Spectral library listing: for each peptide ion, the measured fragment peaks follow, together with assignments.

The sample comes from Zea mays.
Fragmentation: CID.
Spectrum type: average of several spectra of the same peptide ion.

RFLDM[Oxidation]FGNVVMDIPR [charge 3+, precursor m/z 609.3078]
385.251 17 y3
476.710 7
500.272 24 y4
526.247 8
532.279 13 b4
548.757 35 b9 2+
575.783 7
631.312 100 y5
633.310 22
679.312 29 b5
730.379 60 y6
740.366 10
826.379 11 b6
829.454 21 y7
840.433 5
883.403 18 b7
933.451 9 b8-CH4SO
943.497 10 y8
997.444 34 b8
1096.502 21 b9
1195.588 4 b10
Confidence in the match: 99%

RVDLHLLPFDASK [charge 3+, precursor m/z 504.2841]
234.141 4 y2
297.174 7
299.213 3
305.177 6 y3
311.171 26 b5 2+
332.663 4 y6 2+
353.716 4
360.148 19 internal PFD
367.712 18 b6 2+
371.197 31 b3
403.191 4
420.202 10 y4
424.254 9 b7 2+
431.185 11 internal PFDA
456.285 5 a4
473.230 5 internal LPFD
484.280 54 b4
500.206 3
514.273 4 y9 2+
518.216 8 internal PFDAS
536.227 4
567.268 14 y5
570.816 5 y10 2+
593.342 10 a5
603.826 13 b10 2+
621.337 70 b5
639.344 4 b11 2+
646.309 9 y6-H2O
664.319 100 y6
706.424 9 a6
734.419 21 b6
759.392 4 y7-H2O
762.439 14
777.403 31 y7
819.507 9 a7
847.503 27 b7
890.485 14 y8
Confidence in the match: 99%

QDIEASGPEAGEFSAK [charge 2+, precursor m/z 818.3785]
244.087 14 b2
305.178 11 y3
312.149 21
340.143 29 b3-NH3
357.170 25 b3
441.190 12
452.243 18 y4
468.207 12
469.185 68 b4-NH3
486.212 33 b4
540.223 60 b5-NH3
557.248 35 b5
575.763 10 y12 2+
581.284 10 y5
599.258 12
609.242 14
627.254 33 b6-NH3
638.305 44 y6
640.283 12 y13 2+
644.278 24 b6
666.263 18
684.281 12
696.825 10 y14 2+
701.297 14 b7
709.341 28 y7
800.852 22
809.360 66 parent-H2O 2+
838.382 8 y8
935.434 73 y9
992.454 100 y10
1061.474 7 y11-H2O
1079.485 88 y11
1150.521 38 y12
1279.562 20 y13
Confidence in the match: 99%

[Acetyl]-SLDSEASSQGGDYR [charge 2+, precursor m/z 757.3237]
229.115 12 internal LD
338.175 19 y2
358.154 39 b3
427.176 26 b4-H2O
445.186 11 b4
556.217 39 b5-H2O
567.244 45 y5
574.226 24 b5
627.249 11 b6-H2O
646.269 13
695.305 29 y6
706.821 28
714.281 9 b7-H2O
732.296 11 b7
782.330 57 y7
869.363 100 y8
940.399 94 y9
1069.446 25 y10
1156.467 18 y11
1271.500 13 y12
Confidence in the match: 99%